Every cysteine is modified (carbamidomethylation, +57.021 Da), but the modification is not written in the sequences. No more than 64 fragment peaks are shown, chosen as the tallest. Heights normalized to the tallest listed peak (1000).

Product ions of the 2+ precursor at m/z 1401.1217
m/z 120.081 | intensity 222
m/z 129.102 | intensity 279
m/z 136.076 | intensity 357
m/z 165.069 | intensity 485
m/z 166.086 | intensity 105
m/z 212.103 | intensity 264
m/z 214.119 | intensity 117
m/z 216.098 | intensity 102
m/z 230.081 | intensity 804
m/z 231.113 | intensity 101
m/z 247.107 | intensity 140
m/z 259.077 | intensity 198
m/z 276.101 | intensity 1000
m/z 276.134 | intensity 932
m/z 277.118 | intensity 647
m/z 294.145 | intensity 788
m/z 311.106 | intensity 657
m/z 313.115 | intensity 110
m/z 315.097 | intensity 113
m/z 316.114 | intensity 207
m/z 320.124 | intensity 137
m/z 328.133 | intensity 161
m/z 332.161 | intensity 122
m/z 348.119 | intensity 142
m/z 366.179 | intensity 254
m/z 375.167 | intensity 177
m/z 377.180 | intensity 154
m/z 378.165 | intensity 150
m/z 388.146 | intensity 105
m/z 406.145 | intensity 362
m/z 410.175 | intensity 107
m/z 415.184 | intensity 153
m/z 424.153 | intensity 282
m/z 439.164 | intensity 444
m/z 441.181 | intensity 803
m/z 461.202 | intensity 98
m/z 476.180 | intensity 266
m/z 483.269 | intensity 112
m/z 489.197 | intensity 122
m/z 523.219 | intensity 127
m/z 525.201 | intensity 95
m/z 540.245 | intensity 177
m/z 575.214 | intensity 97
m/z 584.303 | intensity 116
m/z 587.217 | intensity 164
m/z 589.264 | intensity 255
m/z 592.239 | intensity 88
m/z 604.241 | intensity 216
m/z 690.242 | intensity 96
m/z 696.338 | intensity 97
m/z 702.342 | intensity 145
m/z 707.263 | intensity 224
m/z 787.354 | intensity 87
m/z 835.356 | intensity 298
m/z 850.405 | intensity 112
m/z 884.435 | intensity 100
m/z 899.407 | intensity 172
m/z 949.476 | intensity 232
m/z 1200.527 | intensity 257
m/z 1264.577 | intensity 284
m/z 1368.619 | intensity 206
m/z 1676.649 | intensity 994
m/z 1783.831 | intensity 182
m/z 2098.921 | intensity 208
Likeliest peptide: FGDSANDKPGPNPATTNVAEDVYM[Oxidation]QF (90%)
Calculated monoisotopic mass: 2800.2286 Da | Mass error: +0.1 ppm | Bonds covered: 12 of 25 | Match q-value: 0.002 | Neutral mass: 2800.229 Da | Residues whose order the peaks leave open: F1-D3, S4-N6, P9-N12, P13-A14, T15-V18, A19-D21
Labelled peaks:
166.086  y_1
294.145  y_2
441.181  y_3
604.241  y_4
320.124  b_3
592.239  b_6
707.263  b_7
835.356  b_8
1200.527  b_12
1368.619  b_14
1783.831  b_18
2098.921  b_21
276.134  y_2-H2O
277.118  y_2-NH3
377.180  y_3-CH4SO
424.153  y_3-NH3
540.245  y_4-CH4SO
587.217  y_4-NH3
575.214  b_6-NH3
690.242  b_7-NH3
316.114  internal-AED
366.179  internal-PGPN
378.165  internal-DVY
388.146  internal-DSAN
410.175  internal-VYM[Oxidation]
415.184  internal-VAED
439.164  internal-YM[Oxidation]Q
525.201  internal-DVYM[Oxidation]
584.303  internal-PATTNV
120.081  immonium F
136.076  immonium Y

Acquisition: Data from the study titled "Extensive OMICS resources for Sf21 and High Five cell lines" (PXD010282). The study's record names Spodoptera frugiperda and Trichoplusia ni. Peptides were produced with trypsin as the protease. These are deconvoluted peaks, so an ion of higher charge, the precursor included, can appear at its 1+ m/z.